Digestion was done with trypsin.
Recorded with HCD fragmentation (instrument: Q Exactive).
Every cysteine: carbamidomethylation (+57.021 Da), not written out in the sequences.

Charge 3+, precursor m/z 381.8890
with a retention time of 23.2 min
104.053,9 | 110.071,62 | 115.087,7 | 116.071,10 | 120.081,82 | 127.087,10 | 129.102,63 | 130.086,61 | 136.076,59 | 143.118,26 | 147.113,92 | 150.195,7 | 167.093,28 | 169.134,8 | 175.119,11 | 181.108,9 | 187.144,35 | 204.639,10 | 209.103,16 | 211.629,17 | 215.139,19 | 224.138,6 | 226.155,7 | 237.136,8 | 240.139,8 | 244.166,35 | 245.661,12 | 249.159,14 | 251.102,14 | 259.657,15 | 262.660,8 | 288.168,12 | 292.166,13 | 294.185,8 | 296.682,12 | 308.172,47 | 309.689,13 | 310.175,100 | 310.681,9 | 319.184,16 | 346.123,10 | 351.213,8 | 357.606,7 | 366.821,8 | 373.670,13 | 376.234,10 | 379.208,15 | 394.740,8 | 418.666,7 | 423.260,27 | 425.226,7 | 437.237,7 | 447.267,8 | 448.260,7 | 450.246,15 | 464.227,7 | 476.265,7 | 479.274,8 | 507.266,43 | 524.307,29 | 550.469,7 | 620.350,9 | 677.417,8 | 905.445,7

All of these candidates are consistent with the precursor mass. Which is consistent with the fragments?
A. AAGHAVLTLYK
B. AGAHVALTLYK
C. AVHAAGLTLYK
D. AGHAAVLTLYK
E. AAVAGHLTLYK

C, namely AVHAAGLTLYK. Looking at matched b and y ions, we get 8 for A, 8 for B, 11 for C, 8 for D and 8 for E.

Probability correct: 99%
Fragment annotation: {"147.113": "y1", "310.175": "y2", "423.260": "y3", "524.307": "y4", "262.660": "y4++", "308.172": "b3", "379.208": "b4", "450.246": "b5", "507.266": "b6", "620.350": "b7", "310.681": "b7++", "129.102": "y1-H2O", "130.086": "y1-NH3", "292.166": "y2-H2O", "143.118": "a2", "351.213": "a4", "479.274": "a6", "181.108": "internal HA-CO", "187.144": "internal LT-CO", "209.103": "internal HA", "215.139": "internal LT", "237.136": "internal VH", "110.071": "H immonium", "136.076": "Y immonium"}